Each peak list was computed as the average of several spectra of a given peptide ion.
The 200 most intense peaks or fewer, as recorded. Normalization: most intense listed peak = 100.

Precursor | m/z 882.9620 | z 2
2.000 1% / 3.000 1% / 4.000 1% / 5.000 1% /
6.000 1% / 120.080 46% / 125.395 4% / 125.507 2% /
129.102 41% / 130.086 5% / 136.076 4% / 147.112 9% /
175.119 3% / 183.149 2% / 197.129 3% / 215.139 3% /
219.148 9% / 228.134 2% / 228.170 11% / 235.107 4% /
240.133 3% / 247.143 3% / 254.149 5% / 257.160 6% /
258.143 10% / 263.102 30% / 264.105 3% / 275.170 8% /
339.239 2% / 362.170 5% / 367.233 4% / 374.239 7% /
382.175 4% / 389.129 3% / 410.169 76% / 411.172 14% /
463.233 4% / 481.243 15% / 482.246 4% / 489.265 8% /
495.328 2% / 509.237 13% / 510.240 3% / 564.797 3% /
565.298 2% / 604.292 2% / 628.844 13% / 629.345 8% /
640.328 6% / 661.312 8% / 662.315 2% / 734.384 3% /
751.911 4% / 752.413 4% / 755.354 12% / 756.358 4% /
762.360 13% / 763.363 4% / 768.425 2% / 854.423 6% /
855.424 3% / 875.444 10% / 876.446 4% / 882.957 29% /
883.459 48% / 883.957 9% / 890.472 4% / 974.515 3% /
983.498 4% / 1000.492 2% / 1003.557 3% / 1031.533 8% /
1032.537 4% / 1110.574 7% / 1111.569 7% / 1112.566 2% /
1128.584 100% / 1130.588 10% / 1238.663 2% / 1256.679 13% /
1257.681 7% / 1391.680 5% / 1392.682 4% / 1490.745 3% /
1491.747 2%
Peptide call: FDFVKPGVITGDDVQK
Reliability: 99%
Mods: none
Calculated monoisotopic mass: 1763.9094 Da
Cleavages seen: 14 of 15
Source protein: Fructose-bisphosphate aldolase class 2 (fbaA, P0AB71)
Species: Escherichia coli
Residues whose order the peaks leave open: F1-D2
Peak assignments:
120.080 → imm. F
129.102 → y1-H2O
130.086 → y1-NH3
147.112 → y1
197.129 → internal IT-H2O
215.139 → internal IT
219.148 → internal FV-CO
228.134 → internal VQ
228.170 → internal VK
235.107 → a2
247.143 → internal FV
254.149 → internal PGV
257.160 → y2-H2O
258.143 → y2-NH3
263.102 → b2
264.105 → b2 isotope
275.170 → y2
362.170 → internal DFV
367.233 → internal PGVI
374.239 → y3
382.175 → a3
389.129 → internal TGDD
410.169 → b3
411.172 → b3 isotope
481.243 → a4
482.246 → a4 isotope
489.265 → y4
509.237 → b4
510.240 → b4 isotope
564.797 → y11++
565.298 → y11++ isotope
604.292 → y5
628.844 → y12++
629.345 → y12++ isotope
661.312 → y6
662.315 → y6 isotope
734.384 → b6
751.911 → y14++
752.413 → y14++ isotope
762.360 → y7
763.363 → y7 isotope
875.444 → y8
876.446 → y8 isotope
882.957 → precursor++
883.459 → precursor++ isotope
883.957 → precursor++ 2nd isotope
890.472 → b8
974.515 → y9
1003.557 → b9
1031.533 → y10
1032.537 → y10 isotope
1110.574 → y11-H2O
1111.569 → y11-H2O isotope
1112.566 → y11-H2O 2nd isotope
1128.584 → y11
1238.663 → y12-H2O
1256.679 → y12
1257.681 → y12 isotope
1391.680 → b13
1392.682 → b13 isotope
1490.745 → b14
1491.747 → b14 isotope

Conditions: The sample analysed here came from Escherichia coli. The fragmentation method was HCD.